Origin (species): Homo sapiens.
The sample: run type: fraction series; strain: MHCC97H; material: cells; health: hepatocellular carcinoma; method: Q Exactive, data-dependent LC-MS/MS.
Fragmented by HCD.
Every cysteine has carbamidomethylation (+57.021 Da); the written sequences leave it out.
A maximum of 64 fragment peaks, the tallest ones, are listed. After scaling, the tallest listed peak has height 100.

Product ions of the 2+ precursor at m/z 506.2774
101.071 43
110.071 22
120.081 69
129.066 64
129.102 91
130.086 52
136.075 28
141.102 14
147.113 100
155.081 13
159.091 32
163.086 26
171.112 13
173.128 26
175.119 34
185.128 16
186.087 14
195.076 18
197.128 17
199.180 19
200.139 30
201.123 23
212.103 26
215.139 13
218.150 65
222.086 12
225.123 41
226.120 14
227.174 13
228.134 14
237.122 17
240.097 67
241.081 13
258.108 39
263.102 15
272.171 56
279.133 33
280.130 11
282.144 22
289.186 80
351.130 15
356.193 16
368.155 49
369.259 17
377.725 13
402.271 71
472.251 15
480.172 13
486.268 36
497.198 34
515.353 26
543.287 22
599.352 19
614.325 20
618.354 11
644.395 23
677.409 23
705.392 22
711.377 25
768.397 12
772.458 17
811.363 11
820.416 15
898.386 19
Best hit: (pyro)-QQQEILAAK, probability 0.99
PTMs: cyclisation to pyroglutamate on the N-terminus
Elemental formula: C44H74N12O15
Calculated mass: 1010.5397 Da
Explained intensity: 46%
Cleavages seen: 7 of 8
Protein's organism: Homo sapiens
Measured neutral mass: 1010.540 Da
Order not fixed by the main ion series: Q1-Q2
Peak assignments:
- imm Q, 101.071
- y1-H2O, 129.102
- y1-NH3, 130.086
- y1, 147.113
- y2-H2O, 200.139
- y2-NH3, 201.123
- a2, 212.103
- y2, 218.150
- b2-H2O, 222.086
- b2, 240.097
- y3, 289.186
- b3-NH3, 351.130
- b3, 368.155
- y7-H2O²⁺, 377.725
- y4, 402.271
- b4-NH3, 480.172
- b4, 497.198
- y5, 515.353
- y6, 644.395
- y7, 772.458